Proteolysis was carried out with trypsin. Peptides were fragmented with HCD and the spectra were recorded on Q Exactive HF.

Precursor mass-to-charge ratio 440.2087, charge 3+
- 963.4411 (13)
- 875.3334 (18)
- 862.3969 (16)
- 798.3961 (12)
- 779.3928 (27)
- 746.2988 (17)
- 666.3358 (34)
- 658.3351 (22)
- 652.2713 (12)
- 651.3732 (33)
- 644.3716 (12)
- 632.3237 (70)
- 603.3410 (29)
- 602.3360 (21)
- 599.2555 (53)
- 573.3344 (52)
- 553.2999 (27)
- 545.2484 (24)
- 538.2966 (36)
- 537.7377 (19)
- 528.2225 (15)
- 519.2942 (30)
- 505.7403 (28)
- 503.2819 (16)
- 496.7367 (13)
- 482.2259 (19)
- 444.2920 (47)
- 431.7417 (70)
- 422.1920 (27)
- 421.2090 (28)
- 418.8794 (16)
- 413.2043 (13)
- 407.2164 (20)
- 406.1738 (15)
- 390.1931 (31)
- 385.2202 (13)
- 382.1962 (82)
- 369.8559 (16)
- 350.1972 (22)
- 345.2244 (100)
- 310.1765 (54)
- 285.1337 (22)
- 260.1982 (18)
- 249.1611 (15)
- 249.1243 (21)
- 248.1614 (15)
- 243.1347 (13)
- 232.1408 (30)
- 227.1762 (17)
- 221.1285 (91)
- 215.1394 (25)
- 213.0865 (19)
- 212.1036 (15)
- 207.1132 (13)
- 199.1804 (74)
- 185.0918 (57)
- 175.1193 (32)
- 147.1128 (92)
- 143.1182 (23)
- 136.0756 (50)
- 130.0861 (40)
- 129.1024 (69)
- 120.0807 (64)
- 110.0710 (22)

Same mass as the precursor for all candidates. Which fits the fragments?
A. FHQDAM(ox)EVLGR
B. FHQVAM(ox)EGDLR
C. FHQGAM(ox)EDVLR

Answer: A (FHQDAM(ox)EVLGR). Looking at matched b and y ions, we get 10 for A, 2 for B and 2 for C.

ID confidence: probable
Fragment ions:
175.1193  y1
232.1408  y2
345.2244  y3
444.2920  y4
573.3344  y5
285.1337  b2
528.2225  b4
599.2555  b5
746.2988  b6
875.3334  b7
418.8794  precursor-CH4SO^3
110.0710  imm(H)
120.0807  imm(F)
Probable second peptide in the scan: LLETGM(ox)LC(cam)HTK/3 at m/z 440.22, with y1 147.1128, b2 227.1762, y2 248.1614, y3 385.2202, y4 545.2484, y5 658.3351, y8 963.4411